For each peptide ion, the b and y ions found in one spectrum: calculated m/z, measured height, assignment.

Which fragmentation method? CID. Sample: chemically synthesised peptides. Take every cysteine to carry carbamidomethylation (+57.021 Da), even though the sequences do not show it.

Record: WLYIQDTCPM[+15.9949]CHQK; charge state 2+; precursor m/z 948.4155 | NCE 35
300.171 = 15 [b2],
412.230 = 6 [y3],
463.234 = 53 [b3],
572.261 = 12 [y4],
576.318 = 18 [b4],
660.760 = 6 [y10++],
704.377 = 12 [b5],
717.302 = 32 [y11++],
719.296 = 6 [y5],
798.834 = 56 [y12++],
811.333 = 26 [b12++],
816.349 = 100 [y6],
819.404 = 38 [b6],
855.376 = 12 [y13++],
875.363 = 15 [b13++],
920.451 = 15 [b7],
976.380 = 35 [y7],
1077.427 = 74 [y8],
1080.482 = 15 [b8],
1192.454 = 62 [y9],
1320.513 = 41 [y10],
1433.597 = 24 [y11],
1596.660 = 9 [y12],
1621.660 = 12 [b12]

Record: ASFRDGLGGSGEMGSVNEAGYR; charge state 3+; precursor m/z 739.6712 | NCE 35
298.145 = 1 [y5++],
306.145 = 1 [b3],
338.182 = 6 [y2],
355.167 = 4 [y6++],
374.193 = 1 [b7++],
395.204 = 26 [y3],
402.704 = 2 [b8++],
404.701 = 3 [y7++],
431.214 = 2 [b9++],
448.217 = 3 [y8++],
462.246 = 5 [b4],
466.241 = 32 [y4],
474.730 = 4 [b10++],
476.728 = 9 [y9++],
503.241 = 4 [b11++],
542.248 = 23 [y10++],
567.762 = 51 [b12++],
577.273 = 9 [b5],
595.283 = 32 [y5],
606.769 = 6 [y11++],
633.283 = 60 [b13++],
634.294 = 16 [b6],
635.280 = 15 [y12++],
661.793 = 24 [b14++],
678.796 = 12 [y13++],
705.309 = 35 [b15++],
707.307 = 32 [y14++],
709.326 = 100 [y6],
747.378 = 15 [b7],
754.844 = 27 [b16++],
792.360 = 6 [y16++],
804.400 = 10 [b8],
808.395 = 32 [y7],
811.865 = 11 [b17++],
820.870 = 4 [y17++],
861.421 = 8 [b9],
876.386 = 41 [b18++],
878.384 = 7 [y18++],
895.427 = 39 [y8],
911.905 = 42 [b19++],
940.416 = 13 [b20++],
948.453 = 16 [b10],
952.448 = 89 [y9],
956.434 = 6 [y19++],
1005.475 = 9 [b11],
1021.947 = 11 [b21++],
1029.969 = 4 [y20++],
1073.484 = 1 [y21++],
1083.489 = 20 [y10],
1134.517 = 23 [b12],
1212.531 = 2 [y11],
1265.558 = 7 [b13],
1269.553 = 3 [y12],
1322.579 = 3 [b14],
1409.611 = 2 [b15]

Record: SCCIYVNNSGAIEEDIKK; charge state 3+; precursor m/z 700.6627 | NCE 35
248.070 = 5 [b2],
316.684 = 4 [y5++],
408.101 = 5 [b3],
503.319 = 2 [y4],
521.185 = 4 [b4],
545.293 = 1 [y10++],
602.314 = 2 [y11++],
632.361 = 2 [y5],
659.336 = 13 [y12++],
684.248 = 5 [b5],
708.870 = 5 [y13++],
761.404 = 3 [y6],
783.316 = 2 [b6],
790.402 = 64 [y14++],
846.944 = 37 [y15++],
874.488 = 2 [y7],
926.959 = 100 [y16++],
945.525 = 1 [y8],
1002.547 = 2 [y9]

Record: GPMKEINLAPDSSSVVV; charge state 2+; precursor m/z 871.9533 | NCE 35
414.217 = 2 [b4],
442.239 = 1 [b8++],
543.260 = 2 [b5],
577.319 = 1 [y6],
627.313 = 2 [b12++],
656.344 = 12 [b6],
670.829 = 1 [b13++],
692.346 = 2 [y7],
714.345 = 1 [b14++],
729.396 = 2 [y14++],
763.880 = 22 [b15++],
770.387 = 8 [b7],
789.399 = 73 [y8],
813.414 = 27 [b16++],
843.443 = 10 [y16++],
860.436 = 20 [y9],
883.471 = 37 [b8],
954.508 = 100 [b9],
973.520 = 4 [y10],
1051.560 = 2 [b10],
1087.563 = 8 [y11],
1166.587 = 6 [b11],
1200.647 = 2 [y12],
1253.620 = 1 [b12],
1340.651 = 2 [b13],
1427.683 = 1 [b14],
1526.752 = 5 [b15]

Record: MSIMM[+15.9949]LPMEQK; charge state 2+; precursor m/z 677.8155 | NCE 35
219.080 = 2 [b2],
275.171 = 7 [y2],
332.164 = 9 [b3],
404.214 = 5 [y3],
463.204 = 5 [b4],
512.237 = 12 [y8++],
535.254 = 7 [y4],
568.779 = 30 [y9++],
610.240 = 15 [b5],
612.295 = 12 [y10++],
632.307 = 100 [y5],
723.324 = 23 [b6],
745.391 = 47 [y6],
820.377 = 3 [b7],
892.427 = 42 [y7],
951.417 = 8 [b8],
1023.467 = 47 [y8],
1080.460 = 13 [b9],
1136.551 = 8 [y9],
1208.518 = 10 [b10],
1223.583 = 5 [y10]

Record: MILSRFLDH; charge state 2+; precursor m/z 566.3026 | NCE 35
245.132 = 10 [b2],
271.104 = 3 [y2],
358.216 = 2 [b3],
387.698 = 4 [y6++],
444.240 = 66 [y7++],
445.248 = 2 [b4],
488.768 = 1 [b8++],
500.782 = 100 [y8++],
531.256 = 4 [y4],
601.349 = 2 [b5],
687.357 = 2 [y5],
748.417 = 1 [b6],
774.389 = 10 [y6],
861.502 = 6 [b7],
887.473 = 48 [y7],
976.528 = 19 [b8],
1000.557 = 8 [y8]

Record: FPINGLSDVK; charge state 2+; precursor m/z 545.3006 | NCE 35
245.128 = 8 [b2],
246.181 = 45 [y2],
358.213 = 4 [b3],
361.208 = 2 [y3],
448.240 = 5 [y4],
472.255 = 65 [b4],
529.277 = 4 [b5],
561.324 = 2 [y5],
618.346 = 12 [y6],
642.361 = 2 [b6],
732.389 = 33 [y7],
844.420 = 100 [b8],
845.473 = 62 [y8],
942.525 = 8 [y9],
943.488 = 7 [b9]

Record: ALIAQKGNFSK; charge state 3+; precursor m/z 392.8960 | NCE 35
185.128 = 11 [b2],
298.213 = 3 [b3],
369.250 = 2 [b4],
404.719 = 2 [y7++],
440.238 = 28 [y8++],
497.308 = 100 [b5],
553.322 = 2 [y10++]

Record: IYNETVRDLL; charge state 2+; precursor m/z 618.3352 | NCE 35
245.186 = 4 [y2],
277.155 = 14 [b2],
391.198 = 6 [b3],
480.261 = 4 [y8++],
496.246 = 34 [b8++],
516.314 = 28 [y4],
520.240 = 10 [b4],
552.788 = 100 [b9++],
561.793 = 10 [y9++],
716.430 = 28 [y6],
720.356 = 6 [b6],
845.473 = 16 [y7],
876.457 = 12 [b7],
959.516 = 58 [y8],
991.484 = 26 [b8],
1104.568 = 16 [b9],
1122.579 = 4 [y9]

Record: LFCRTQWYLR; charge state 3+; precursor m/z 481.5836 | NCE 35
261.160 = 11 [b2],
288.203 = 1 [y2],
403.703 = 7 [b6++],
421.190 = 2 [b3],
451.266 = 6 [y3],
496.742 = 2 [b7++],
511.780 = 5 [y7++],
578.274 = 1 [b8++],
591.795 = 100 [y8++],
637.346 = 11 [y4],
665.330 = 39 [y9++],
806.398 = 2 [b6]

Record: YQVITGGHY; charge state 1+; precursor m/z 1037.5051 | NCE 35
292.129 = 1 [b2],
319.140 = 8 [y2],
376.162 = 5 [y3],
391.198 = 4 [b3],
433.183 = 17 [y4],
504.282 = 2 [b4],
534.231 = 46 [y5],
605.329 = 3 [b5],
647.315 = 29 [y6],
662.351 = 2 [b6],
719.372 = 8 [b7],
746.383 = 25 [y7],
856.431 = 100 [b8],
874.442 = 17 [y8]

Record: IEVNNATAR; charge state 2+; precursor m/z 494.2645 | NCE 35
175.119 = 1 [y1],
243.134 = 44 [b2],
246.156 = 4 [y2],
342.202 = 8 [b3],
347.204 = 14 [y3],
373.201 = 9 [y7++],
418.241 = 9 [y4],
437.723 = 4 [y8++],
456.245 = 3 [b4],
532.284 = 10 [y5],
570.288 = 3 [b5],
641.325 = 3 [b6],
646.327 = 35 [y6],
745.395 = 100 [y7],
874.438 = 7 [y8]

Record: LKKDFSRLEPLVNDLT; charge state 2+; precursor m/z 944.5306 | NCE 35
485.308 = 2 [b4],
664.390 = 3 [b11++],
713.924 = 14 [b12++],
719.409 = 1 [b6],
771.425 = 36 [y7],
823.941 = 7 [y14++],
828.459 = 30 [b14++],
875.510 = 8 [b7],
885.001 = 100 [b15++],
887.989 = 1 [y15++],
900.467 = 3 [y8],
988.594 = 6 [b8],
1117.636 = 48 [b9],
1169.652 = 1 [y10],
1214.689 = 1 [b10],
1256.684 = 2 [y11],
1327.773 = 6 [b11],
1403.753 = 5 [y12],
1426.842 = 13 [b12],
1518.780 = 4 [y13],
1646.875 = 2 [y14]